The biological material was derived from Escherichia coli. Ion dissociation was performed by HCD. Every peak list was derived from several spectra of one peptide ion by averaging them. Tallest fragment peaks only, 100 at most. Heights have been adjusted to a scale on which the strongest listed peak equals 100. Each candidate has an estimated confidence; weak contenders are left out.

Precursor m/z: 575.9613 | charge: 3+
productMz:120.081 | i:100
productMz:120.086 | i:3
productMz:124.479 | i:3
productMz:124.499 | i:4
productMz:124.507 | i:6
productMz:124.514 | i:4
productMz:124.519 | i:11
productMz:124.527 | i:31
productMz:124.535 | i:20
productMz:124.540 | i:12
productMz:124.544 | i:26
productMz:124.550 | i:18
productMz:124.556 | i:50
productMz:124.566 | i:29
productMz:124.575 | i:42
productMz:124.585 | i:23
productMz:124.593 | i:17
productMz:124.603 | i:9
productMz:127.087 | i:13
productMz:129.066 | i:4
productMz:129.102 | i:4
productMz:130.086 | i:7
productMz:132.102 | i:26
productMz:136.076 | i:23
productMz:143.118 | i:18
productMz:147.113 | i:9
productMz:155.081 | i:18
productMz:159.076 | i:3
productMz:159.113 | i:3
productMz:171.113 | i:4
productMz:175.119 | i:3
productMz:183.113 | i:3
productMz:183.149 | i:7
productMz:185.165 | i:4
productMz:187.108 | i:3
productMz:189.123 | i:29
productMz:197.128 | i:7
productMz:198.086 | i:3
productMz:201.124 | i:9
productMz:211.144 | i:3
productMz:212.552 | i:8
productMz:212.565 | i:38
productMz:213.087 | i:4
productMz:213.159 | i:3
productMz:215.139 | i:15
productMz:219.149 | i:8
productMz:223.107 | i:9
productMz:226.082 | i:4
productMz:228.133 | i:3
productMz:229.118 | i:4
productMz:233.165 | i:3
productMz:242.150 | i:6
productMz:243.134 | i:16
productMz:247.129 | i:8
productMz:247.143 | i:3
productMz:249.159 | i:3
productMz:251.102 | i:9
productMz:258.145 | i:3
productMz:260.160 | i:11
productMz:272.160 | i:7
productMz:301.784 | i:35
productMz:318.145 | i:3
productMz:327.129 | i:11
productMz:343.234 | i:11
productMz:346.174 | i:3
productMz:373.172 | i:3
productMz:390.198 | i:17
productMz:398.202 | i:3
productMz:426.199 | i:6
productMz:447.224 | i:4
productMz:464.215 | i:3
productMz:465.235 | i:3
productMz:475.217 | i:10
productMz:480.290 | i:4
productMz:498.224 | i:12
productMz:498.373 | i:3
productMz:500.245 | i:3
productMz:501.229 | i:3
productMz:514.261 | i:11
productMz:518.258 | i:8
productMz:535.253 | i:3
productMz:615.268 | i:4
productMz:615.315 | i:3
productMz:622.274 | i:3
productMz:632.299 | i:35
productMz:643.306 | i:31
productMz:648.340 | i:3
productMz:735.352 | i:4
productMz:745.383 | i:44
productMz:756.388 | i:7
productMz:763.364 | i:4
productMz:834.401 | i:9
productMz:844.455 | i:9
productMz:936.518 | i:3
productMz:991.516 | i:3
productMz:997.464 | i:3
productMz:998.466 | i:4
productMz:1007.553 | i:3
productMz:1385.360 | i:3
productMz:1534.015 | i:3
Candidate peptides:
1. IESYIEFVINQNEK [almost certain]
PTMs: none | Chemical formula: C78H120N18O26
Fragment assignments:
ion	m/z
y1	147.113
y3	390.198
y4	518.258
y5	632.299
y6	745.383
y7	844.455
y8	991.516
b2	243.134
b6	735.352
y1-18	129.102
y1-17	130.086
y2-18	258.145
y3-17	373.172
y4-18	500.245
y4-17	501.229
y5-17	615.268
b4-18	475.217
a2	215.139
imm F	120.081
imm Y	136.076